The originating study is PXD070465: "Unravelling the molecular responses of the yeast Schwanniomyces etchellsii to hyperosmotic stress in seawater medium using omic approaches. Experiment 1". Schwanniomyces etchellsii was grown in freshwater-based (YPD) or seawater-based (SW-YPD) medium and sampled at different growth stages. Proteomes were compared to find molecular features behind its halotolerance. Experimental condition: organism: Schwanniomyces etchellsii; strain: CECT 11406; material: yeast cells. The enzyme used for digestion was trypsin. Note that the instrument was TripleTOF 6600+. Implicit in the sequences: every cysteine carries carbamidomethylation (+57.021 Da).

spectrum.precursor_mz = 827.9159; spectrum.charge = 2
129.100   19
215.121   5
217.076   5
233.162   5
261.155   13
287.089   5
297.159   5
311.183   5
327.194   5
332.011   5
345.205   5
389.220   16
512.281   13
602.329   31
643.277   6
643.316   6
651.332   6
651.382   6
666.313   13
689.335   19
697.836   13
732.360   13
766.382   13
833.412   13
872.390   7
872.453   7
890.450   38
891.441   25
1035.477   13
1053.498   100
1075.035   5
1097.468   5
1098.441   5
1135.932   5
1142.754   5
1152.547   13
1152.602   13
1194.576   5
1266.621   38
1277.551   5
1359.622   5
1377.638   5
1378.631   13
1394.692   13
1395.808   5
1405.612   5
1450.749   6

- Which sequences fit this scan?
  IFQNVYGTYGHDLK
Certainty: firm, 99%

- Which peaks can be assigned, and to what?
  129.100 [y(1)-H2O], 233.162 [a(2)], 261.155 [b(2)], 389.220 [b(3)], 512.281 [y(4)], 602.329 [b(5)], 689.335 [y(12)-NH3++], 697.836 [y(12)++], 732.360 [y(6)], 833.412 [y(7)], 890.450 [y(8)], 1035.477 [y(9)-H2O], 1053.498 [y(9)], 1152.547 [y(10)], 1266.621 [y(11)], 1377.638 [b(12)-H2O], 1378.631 [b(12)-NH3], 1394.692 [y(12)]

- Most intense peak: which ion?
  You are looking at y(9) at m/z 1053.498, which corresponds to the last 9 residues (YGTYGHDLK), charge 1+.

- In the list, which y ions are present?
  y4, y6, y7, y8, y9, y10, y11 and y12.

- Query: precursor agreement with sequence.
  theoretical_mz=827.9148; error=+1.3 ppm.